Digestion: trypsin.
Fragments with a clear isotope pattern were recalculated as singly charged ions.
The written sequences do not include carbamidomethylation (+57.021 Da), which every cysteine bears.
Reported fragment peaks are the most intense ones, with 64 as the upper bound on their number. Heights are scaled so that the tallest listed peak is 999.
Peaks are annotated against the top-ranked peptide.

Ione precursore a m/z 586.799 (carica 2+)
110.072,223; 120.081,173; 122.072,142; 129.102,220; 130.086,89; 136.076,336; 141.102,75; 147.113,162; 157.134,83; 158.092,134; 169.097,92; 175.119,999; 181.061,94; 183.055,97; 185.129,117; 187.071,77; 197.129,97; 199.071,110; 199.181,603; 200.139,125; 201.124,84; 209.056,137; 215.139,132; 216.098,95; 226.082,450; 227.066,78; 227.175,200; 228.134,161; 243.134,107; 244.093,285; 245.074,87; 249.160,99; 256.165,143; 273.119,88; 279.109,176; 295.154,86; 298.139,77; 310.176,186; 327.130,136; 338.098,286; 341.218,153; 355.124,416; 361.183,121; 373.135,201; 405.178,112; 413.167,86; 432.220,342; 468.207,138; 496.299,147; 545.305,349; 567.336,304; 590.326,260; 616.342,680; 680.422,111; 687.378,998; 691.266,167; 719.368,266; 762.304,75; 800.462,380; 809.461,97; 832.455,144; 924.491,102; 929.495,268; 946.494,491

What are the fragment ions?
ion	m/z
y1	175.119
y3	361.183
y4	432.220
y5	545.305
y6	616.342
y7	687.378
y8	800.462
b2	244.093
b3	373.135
y1-NH3	158.092
y2-NH3	273.119
b2-H2O	226.082
b2-NH3	227.066
b3-H2O	355.124
b4-H2O	468.207
a2	216.098
int LA-CO	157.134
int LA	185.129
int AD	187.071
int EL-CO	215.139
int EL	243.134
int LAA	256.165

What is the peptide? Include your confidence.
ENELAAIAADR
How sure: 99%

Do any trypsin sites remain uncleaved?
There are none.

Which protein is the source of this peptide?
E3 ubiquitin-protein ligase CHFR (SFRICE_023728, A0A2H1WFN0, Spodoptera frugiperda), residues 417 to 427; number of other genes with the same peptide: 1.

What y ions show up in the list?
y1, y3, y4, y5, y6, y7 and y8.

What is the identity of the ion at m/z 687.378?
Peak m/z 687.378 -> y7: the last 7 residues (AAIAADR), charge 1+.